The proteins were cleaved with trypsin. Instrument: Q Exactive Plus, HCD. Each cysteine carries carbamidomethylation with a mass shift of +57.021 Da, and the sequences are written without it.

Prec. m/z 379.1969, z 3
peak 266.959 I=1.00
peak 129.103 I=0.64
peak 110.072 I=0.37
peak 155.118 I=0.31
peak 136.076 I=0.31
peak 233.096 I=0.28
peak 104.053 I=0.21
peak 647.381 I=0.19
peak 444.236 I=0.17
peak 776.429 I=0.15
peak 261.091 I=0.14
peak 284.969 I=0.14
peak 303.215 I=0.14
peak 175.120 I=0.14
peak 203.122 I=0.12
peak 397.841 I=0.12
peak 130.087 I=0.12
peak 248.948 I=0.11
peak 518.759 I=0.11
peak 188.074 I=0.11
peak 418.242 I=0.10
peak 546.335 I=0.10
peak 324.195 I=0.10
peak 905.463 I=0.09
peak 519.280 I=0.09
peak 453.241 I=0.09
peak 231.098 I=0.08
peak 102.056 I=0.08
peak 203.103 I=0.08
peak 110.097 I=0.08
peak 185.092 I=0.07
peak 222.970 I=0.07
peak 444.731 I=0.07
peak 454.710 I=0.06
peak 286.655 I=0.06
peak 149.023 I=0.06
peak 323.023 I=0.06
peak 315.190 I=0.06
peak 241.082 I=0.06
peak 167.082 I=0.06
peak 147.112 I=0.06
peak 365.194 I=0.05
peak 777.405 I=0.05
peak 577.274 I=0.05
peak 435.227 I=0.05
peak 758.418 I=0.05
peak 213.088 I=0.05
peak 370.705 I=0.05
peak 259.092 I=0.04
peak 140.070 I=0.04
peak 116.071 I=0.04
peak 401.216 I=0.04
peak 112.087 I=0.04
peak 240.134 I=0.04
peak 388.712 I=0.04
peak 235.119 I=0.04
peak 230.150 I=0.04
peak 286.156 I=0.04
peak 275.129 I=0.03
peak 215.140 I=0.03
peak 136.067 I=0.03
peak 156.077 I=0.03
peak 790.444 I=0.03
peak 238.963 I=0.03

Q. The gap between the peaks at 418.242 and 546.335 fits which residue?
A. The observed gap, 128.093, agrees with the residue mass of lysine (K), 128.095.

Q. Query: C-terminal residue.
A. Lysine, written K.

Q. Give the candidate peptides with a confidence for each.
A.
1) VMEETKDRK 99%

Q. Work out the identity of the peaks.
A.
immonium E 102.056
immonium M 104.053
immonium R-17 112.087
y1-18 129.103
y1-17 130.087
y1 147.112
a2 203.122
y2 303.215
y5-18^2+ 315.190
y5^2+ 324.195
y6^2+ 388.712
y3-17 401.216
y3 418.242
y7-18^2+ 444.236
y7-17^2+ 444.731
y7^2+ 453.241
y8^2+ 518.759
y4 546.335
y5 647.381
y6-18 758.418
y6 776.429
y7 905.463

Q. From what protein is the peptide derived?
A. Heat shock 70 kDa protein 14 (HSP70-14, Q9S7C0), residues 615 to 623; it is shared, with other genes numbering 7.

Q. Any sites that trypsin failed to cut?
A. Missed cleavage count: 2; located after K6 and R8.

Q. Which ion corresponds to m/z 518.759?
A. m/z: 518.759 | Ion: y8^2+ | Description: the last 8 residues (MEETKDRK), charge 2+

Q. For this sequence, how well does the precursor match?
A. The error is -1.3 ppm relative to the theoretical m/z of 379.1974.